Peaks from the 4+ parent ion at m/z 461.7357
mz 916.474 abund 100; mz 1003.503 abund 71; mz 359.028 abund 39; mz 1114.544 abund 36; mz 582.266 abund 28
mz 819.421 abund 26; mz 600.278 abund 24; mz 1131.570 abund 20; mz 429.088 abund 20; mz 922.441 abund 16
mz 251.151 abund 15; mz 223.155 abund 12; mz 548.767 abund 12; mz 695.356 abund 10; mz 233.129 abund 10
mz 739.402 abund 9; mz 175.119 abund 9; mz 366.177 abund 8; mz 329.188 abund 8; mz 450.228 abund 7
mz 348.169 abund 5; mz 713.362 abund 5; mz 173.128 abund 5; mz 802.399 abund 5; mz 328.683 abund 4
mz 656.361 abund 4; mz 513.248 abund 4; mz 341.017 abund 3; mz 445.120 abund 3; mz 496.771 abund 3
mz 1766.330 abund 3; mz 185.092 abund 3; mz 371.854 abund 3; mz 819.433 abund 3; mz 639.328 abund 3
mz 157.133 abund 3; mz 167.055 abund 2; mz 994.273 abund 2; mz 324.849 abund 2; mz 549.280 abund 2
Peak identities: [(175.119, "y1"), (185.092, "internal-SP"), (223.155, "a2"), (251.151, "b2"), (328.683, "y7^2"), (348.169, "b3-H2O"), (366.177, "b3"), (450.228, "y9-NH3^2"), (513.248, "b4"), (582.266, "b5-H2O"), (600.278, "b5"), (639.328, "y7-NH3"), (656.361, "y7"), (695.356, "b6-H2O"), (713.362, "b6"), (802.399, "y8-NH3"), (819.421, "y8"), (916.474, "y9"), (1003.503, "y10"), (1114.544, "y11-NH3"), (1131.570, "y11")]
Top hit: HIDFSLQSPYGGGRPGR, almost certain, 99%
Mods: none
Precursor mass error: +0.6 ppm
Intensity explained: 73%
Cleavages seen: 10 of 16
Taxon: Caenorhabditis elegans
Neutral mass: 1842.914 Da

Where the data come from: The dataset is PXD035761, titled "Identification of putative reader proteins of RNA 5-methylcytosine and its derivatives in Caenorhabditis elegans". This one is from Caenorhabditis elegans. Sample conditions: material: whole worm lysate, RNA bait pulldown; time: gravid adult; medium: NGM plates with E. coli HB101. The proteins had been digested by trypsin. Spectrometer: Q Exactive. Processing: isotope clusters collapsed and converted to charge 1; other peaks left as measured.